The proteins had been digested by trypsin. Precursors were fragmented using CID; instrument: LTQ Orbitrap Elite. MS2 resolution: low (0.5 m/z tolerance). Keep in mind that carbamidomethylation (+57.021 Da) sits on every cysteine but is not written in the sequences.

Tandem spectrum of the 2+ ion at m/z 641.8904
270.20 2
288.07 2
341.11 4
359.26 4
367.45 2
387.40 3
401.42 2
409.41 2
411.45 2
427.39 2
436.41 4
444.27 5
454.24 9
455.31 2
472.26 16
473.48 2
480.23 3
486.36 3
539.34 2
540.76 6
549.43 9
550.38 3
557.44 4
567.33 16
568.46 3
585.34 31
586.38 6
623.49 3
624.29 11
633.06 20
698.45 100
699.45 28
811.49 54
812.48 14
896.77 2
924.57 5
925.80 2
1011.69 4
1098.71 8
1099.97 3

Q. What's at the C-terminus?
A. Arginine, symbol R.

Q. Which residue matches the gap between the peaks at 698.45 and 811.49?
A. Measured gap 113.04 versus residue mass 113.08: a match to leucine or isoleucine (L/I).

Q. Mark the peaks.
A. 270.20 is y2-H2O; 288.07 is y2; 341.11 is b4-H2O; 359.26 is b4; 387.40 is y3; 444.27 is a5; 454.24 is b5-H2O; 455.31 is b5-H2O isotope; 472.26 is b5; 486.36 is y4; 557.44 is a6; 567.33 is b6-H2O; 568.46 is b6-H2O isotope; 585.34 is b6; 586.38 is b6 isotope; 633.06 is parent-H2O++; 698.45 is y6; 699.45 is y6 isotope; 811.49 is y7; 812.48 is y7 isotope; 924.57 is y8; 1011.69 is y9; 1098.71 is y10

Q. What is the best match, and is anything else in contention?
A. IASSLLPDVVIR
Posterior probability: 0.99
Close rivals: nothing close

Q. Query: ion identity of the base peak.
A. The peak at m/z 698.45 is assigned to y6, which represents the last 6 residues (PDVVIR), charge 1+.

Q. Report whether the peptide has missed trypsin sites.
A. None present.

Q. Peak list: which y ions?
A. y2, y3, y4, y6, y7, y8, y9 and y10.